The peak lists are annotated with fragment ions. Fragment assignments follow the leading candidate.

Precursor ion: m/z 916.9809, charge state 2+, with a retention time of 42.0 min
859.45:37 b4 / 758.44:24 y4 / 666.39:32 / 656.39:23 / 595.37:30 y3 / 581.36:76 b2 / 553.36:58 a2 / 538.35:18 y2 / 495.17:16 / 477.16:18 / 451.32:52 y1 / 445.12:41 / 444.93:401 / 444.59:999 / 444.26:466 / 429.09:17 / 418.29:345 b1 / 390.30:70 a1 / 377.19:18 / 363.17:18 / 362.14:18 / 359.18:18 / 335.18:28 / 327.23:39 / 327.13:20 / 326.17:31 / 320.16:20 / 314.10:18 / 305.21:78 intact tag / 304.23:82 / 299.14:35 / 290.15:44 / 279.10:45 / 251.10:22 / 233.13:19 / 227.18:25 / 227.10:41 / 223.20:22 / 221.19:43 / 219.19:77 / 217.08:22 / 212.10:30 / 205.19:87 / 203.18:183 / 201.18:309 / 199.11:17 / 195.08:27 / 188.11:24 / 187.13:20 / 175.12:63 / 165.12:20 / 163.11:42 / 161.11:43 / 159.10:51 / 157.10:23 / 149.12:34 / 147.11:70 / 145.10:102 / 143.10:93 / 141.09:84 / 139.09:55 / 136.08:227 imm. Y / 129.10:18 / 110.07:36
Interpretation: [+304.2054]-LYYDTDYGSK[+304.2054]
Certainty: near certain, 99%
PTMs: an iTRAQ 8-plex tag on the N-terminus and an iTRAQ 8-plex tag on K10
Elemental formula: C70[13C]14H125N17[15N]2O26
Calculated mass: 1831.9454 Da
Mass error: +1.0 ppm
Explained intensity: 20%
Protein: Something about silencing protein 10 (Utp3, Q6AXX4)

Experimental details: Derived from Rattus rattus. Proteins digested, iTRAQ 8-plex labelled, pooled, fractionated by liquid chromatography (fractions each run separately), analysed by LC-MS/MS on LTQ Orbitrap Velos. Sample details: material: INS-1E insulinoma cells; strain: INS-1E. Enzymatic digestion was performed using trypsin. Run on LTQ Orbitrap Velos, fragmented with HCD.